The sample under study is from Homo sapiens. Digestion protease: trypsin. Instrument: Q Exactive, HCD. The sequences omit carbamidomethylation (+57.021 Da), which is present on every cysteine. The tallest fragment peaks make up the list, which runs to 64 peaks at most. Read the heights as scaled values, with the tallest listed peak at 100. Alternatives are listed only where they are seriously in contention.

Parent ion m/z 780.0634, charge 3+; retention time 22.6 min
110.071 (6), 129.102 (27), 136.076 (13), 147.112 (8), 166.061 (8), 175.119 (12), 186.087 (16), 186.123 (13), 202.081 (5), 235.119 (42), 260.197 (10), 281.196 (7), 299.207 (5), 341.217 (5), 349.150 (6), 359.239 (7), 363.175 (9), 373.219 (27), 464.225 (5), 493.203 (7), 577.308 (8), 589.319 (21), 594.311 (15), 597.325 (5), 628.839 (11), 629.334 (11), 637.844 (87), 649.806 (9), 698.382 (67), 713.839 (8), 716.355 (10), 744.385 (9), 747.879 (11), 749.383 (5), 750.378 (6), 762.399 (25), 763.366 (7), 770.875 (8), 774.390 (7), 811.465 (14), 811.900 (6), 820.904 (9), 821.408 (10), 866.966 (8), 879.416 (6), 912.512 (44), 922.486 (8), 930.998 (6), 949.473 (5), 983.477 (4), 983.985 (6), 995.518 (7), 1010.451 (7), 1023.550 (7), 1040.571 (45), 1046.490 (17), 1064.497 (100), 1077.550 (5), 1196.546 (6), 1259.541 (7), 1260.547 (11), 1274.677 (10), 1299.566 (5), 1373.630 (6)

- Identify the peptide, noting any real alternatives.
  - ANYEQSKKDPHQTLPLDTPR [99%]

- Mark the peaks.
  110.071 immonium H; 136.076 immonium Y; 175.119 y1; 186.087 b2; 235.119 internal PH; 349.150 b3; 363.175 internal PHQ; 373.219 y3; 464.225 internal PHQT; 577.308 internal PHQTL; 589.319 y10^2+; 628.839 y11-H2O^2+; 629.334 y11-NH3^2+; 637.844 y11^2+; 649.806 b11^2+; 698.382 y6; 713.839 b12^2+; 774.390 parent-NH3^3+; 811.465 y7; 811.900 b14-H2O^2+; 820.904 b14^2+; 821.408 b14^2+ iso1; 866.966 y15^2+; 912.512 y8; 922.486 y16-NH3^2+; 930.998 y16^2+; 949.473 b8; 983.477 b17^2+; 983.985 b17^2+ iso1; 995.518 y17^2+; 1023.550 y9-NH3; 1040.571 y9; 1046.490 b9-H2O; 1064.497 b9; 1274.677 y11

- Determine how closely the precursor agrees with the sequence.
  By calculation the m/z is 780.0644, which means an error of -1.3 ppm.